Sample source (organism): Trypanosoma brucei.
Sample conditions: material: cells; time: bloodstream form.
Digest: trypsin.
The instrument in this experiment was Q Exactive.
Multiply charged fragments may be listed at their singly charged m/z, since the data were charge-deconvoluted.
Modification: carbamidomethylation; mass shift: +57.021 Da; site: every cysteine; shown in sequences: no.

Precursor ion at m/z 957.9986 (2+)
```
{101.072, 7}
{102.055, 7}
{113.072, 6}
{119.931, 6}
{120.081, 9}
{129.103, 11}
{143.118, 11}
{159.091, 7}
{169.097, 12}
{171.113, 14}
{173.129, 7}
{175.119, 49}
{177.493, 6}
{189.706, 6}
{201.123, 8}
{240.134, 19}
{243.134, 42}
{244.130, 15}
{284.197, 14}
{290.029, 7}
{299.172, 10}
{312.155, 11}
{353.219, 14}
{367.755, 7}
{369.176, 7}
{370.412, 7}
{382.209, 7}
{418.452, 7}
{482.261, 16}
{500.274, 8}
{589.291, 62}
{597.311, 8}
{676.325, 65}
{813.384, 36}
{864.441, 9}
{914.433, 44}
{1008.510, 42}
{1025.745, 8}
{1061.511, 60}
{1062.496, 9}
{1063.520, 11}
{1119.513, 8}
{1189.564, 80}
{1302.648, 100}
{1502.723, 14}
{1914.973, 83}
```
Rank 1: GILESILQFTHSPMWR
Confidence: 98%
Chemical formula: C88H135N23O23S
Monoisotopic mass: 1913.9822 Da
Backbone bonds with an ion: 11 of 15
Source protein: Cilia- and flagella-associated protein 36 (Tb10.70.1130, Q38B23)
Species: Trypanosoma brucei
Neutral mass: 1913.983 Da
Ions assigned: {"y10": 1302.648, "y9": 1189.564, "y5": 676.325, "y4": 589.291, "y8": 1061.511, "y1": 175.119, "y7": 914.433, "internal-LE": 243.134, "y6": 813.384, "b5-H2O": 482.261, "b2": 171.113, "b3": 284.197, "a2": 143.118, "y14-NH3^2": 864.441, "imm. F": 120.081, "internal-SI": 201.123, "b5": 500.274, "imm. W": 159.091, "imm. E": 102.055, "imm. Q": 101.072, "internal-SI-CO": 173.129}